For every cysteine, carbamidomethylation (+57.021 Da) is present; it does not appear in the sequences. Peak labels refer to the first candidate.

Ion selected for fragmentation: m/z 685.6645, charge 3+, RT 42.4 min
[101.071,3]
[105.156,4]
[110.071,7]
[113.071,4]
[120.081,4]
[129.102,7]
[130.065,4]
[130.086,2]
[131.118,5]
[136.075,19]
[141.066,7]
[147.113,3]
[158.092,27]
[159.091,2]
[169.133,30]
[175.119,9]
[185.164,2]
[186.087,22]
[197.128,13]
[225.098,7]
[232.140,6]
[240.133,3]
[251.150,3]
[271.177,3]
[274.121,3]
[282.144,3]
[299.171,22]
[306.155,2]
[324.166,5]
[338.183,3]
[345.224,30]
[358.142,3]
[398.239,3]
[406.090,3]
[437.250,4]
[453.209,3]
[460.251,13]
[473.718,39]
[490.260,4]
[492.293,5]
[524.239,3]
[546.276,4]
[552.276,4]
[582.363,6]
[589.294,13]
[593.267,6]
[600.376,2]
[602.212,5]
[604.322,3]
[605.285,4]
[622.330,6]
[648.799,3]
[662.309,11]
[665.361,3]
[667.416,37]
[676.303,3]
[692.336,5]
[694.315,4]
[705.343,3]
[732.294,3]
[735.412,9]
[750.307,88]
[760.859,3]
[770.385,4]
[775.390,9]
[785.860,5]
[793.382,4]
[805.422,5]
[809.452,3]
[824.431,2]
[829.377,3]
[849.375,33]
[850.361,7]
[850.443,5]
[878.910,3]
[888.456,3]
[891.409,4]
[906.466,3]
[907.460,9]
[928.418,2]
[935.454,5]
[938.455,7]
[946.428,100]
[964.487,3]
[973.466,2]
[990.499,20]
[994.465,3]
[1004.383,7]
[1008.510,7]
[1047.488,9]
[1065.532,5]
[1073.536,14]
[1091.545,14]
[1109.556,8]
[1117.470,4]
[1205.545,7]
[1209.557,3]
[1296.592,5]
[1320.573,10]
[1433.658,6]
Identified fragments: no ion series assigned
Possible peptides: unknown
Neutral mass: 2053.972 Da

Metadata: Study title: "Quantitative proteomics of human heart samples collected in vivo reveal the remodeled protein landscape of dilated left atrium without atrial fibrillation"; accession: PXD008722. Sample origin: Homo sapiens. Conditions of this sample: material: right atrium biopsy; clinical group: mitral valve regurgitation; fraction: 11. Proteins were proteolysed with trypsin. Recorded with HCD fragmentation (instrument: Q Exactive).